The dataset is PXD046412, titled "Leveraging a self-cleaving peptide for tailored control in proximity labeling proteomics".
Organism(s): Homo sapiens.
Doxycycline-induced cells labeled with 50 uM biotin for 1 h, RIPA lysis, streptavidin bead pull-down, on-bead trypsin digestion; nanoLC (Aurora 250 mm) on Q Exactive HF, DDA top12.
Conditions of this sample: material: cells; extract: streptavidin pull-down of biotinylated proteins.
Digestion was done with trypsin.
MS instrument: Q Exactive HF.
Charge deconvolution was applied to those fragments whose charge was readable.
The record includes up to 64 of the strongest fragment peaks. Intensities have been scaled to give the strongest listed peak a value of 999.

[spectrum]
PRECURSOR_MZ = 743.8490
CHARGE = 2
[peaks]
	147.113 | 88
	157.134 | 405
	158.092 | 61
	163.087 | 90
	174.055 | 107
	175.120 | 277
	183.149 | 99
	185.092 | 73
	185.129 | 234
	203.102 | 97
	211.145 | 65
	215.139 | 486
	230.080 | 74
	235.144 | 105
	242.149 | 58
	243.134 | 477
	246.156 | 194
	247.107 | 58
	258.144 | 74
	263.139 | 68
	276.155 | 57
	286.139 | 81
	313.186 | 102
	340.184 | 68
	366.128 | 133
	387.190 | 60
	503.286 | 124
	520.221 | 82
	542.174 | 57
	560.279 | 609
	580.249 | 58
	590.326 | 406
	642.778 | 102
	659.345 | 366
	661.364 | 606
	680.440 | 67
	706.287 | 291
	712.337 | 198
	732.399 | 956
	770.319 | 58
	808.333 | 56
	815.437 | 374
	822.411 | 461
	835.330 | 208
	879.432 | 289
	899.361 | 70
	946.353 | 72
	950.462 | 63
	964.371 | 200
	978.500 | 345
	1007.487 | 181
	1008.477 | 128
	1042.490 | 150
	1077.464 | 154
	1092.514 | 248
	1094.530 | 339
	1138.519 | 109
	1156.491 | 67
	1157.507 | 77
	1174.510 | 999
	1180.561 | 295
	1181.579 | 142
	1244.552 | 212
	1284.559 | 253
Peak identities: 158.092 [y1-NH3] | 175.120 [y1] | 215.139 [a2] | 243.134 [b2] | 366.128 [internal-SDY] | 503.286 [y4] | 590.326 [y5] | 661.364 [y6] | 732.399 [y7] | 808.333 [b7-H2O] | 815.437 [y8-CH4SO] | 879.432 [y8] | 978.500 [y9-CH4SO] | 1042.490 [y9] | 1157.507 [y10] | 1180.561 [y11-CH4SO] | 1244.552 [y11]
Sequences that fit:
* LESDYM[Oxidation]AASSQLR: 0.99
Modified residues: oxidation on M6; Chemical formula: C61H99N17O24S; Error: +4.4 ppm; Intensity explained: 40%; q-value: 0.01; Protein match: Structural maintenance of chromosomes protein 5 (SMC5, Q8IY18); Protein positions: 784-796; Measured neutral mass: 1485.683 Da; Stretches of unproven order: L1-E2, S10-L12
Probable second peptide in the scan: ALQPLEEGEDEEK (2+, m/z 743.85): 147.113 [y1] | 185.129 [b2] | 276.155 [y2] | 313.186 [b3] | 520.221 [y4] | 706.287 [y6] | 835.330 [y7] | 964.371 [y8] | 1174.510 [y10]